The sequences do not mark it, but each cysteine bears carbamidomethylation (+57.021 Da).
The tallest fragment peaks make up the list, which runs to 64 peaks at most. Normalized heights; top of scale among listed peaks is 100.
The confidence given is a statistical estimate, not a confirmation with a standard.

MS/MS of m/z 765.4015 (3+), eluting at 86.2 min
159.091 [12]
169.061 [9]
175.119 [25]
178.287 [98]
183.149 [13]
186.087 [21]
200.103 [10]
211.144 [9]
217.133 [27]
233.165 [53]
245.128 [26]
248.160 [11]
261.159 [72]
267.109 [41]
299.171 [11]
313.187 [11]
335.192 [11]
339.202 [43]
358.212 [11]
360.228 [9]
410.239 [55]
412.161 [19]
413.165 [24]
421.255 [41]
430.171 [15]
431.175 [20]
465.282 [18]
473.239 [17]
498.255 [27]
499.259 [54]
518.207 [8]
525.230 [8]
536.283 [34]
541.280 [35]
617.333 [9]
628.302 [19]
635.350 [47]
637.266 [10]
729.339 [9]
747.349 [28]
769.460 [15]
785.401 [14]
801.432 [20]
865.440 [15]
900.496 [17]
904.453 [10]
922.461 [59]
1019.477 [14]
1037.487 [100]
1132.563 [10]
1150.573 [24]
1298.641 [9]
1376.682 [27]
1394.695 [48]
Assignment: LFVPLQAMPFIDGTEVDFVR
Estimated confidence: 0.99
Modified residues: none | Monoisotopic mass: 2293.1817 Da | Bond coverage: 12 of 19 | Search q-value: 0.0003 | Protein match: Iron-sulfur cluster assembly protein SufA (sufA, P77667) | Species: Escherichia coli
Fragment annotation:
| m/z | ion |
|---|---|
| 1037.487 | y9+ |
| 261.159 | b2+ |
| 922.461 | y8+ |
| 410.239 | int PLQA |
| 233.165 | a2+ |
| 1394.695 | y12+ |
| 635.350 | y5+ |
| 339.202 | int PLQ |
| 421.255 | y3+ |
| 541.280 | int PLQAM |
| 536.283 | y4+ |
| 1376.682 | y12-H2O+ |
| 217.133 | int PF-CO |
| 245.128 | int PF |
| 175.119 | y1+ |
| 1150.573 | y10+ |
| 473.239 | int PFID |
| 900.496 | b8+ |
| 769.460 | b7+ |
| 865.440 | y7+ |
| 1019.477 | y9-H2O+ |
| 183.149 | int PL-CO |
| 358.212 | int PFI |
| 313.187 | int LQA |
| 1132.563 | y10-H2O+ |
| 200.103 | int QA |
| 904.453 | y8-H2O+ |
| 360.228 | b3+ |
| 211.144 | int PL |

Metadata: The sample analysed here came from Escherichia coli. Peptides were generated by digestion with trypsin. Acquisition instrument: Orbitrap Fusion Lumos.